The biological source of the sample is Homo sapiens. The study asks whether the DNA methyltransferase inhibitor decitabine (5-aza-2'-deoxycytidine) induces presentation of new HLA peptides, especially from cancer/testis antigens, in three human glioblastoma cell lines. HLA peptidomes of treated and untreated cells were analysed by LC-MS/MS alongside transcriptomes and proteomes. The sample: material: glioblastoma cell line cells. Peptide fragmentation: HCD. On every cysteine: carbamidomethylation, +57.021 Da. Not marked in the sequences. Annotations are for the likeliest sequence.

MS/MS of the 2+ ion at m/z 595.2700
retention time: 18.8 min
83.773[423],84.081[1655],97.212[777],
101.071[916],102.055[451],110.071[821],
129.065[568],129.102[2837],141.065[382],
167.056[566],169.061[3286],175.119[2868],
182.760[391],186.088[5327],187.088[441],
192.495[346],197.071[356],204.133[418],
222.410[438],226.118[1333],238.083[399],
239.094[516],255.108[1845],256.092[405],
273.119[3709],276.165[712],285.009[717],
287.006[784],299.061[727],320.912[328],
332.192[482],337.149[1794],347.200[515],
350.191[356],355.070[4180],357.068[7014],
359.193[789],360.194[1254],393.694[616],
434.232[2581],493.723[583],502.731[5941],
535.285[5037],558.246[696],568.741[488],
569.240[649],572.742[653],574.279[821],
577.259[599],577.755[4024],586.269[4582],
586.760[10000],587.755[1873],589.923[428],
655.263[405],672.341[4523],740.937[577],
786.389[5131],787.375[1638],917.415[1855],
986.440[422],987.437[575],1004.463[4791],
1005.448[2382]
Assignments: imm Q = 101.071, imm H = 110.071, b2-NH3 = 169.061, y1 = 175.119, b2 = 186.088, b3-H2O = 255.108, b3-NH3 = 256.092, b3 = 273.119, y2 = 276.165, y3 = 347.200, y7(2+) = 393.694, y4 = 434.232, y9-H2O(2+) = 493.723, y9(2+) = 502.731, y5 = 535.285, y10-NH3(2+) = 558.246, precursor-H2O(2+) = 586.269, precursor-NH3(2+) = 586.760, b6 = 655.263, y6 = 672.341, y7 = 786.389, y8 = 917.415, y9-H2O = 986.440, y9-NH3 = 987.437, y9 = 1004.463
Call: GQSMNHTSATR
Confidence: 99%
Mods: none | Theoretical neutral mass: 1188.5306 Da | Precursor mass error: -4.3 ppm | Matched intensity: 60% | Bond coverage: 9 of 10 | Measured neutral mass: 1188.525 Da | Order not fixed by the main ion series: G1-Q2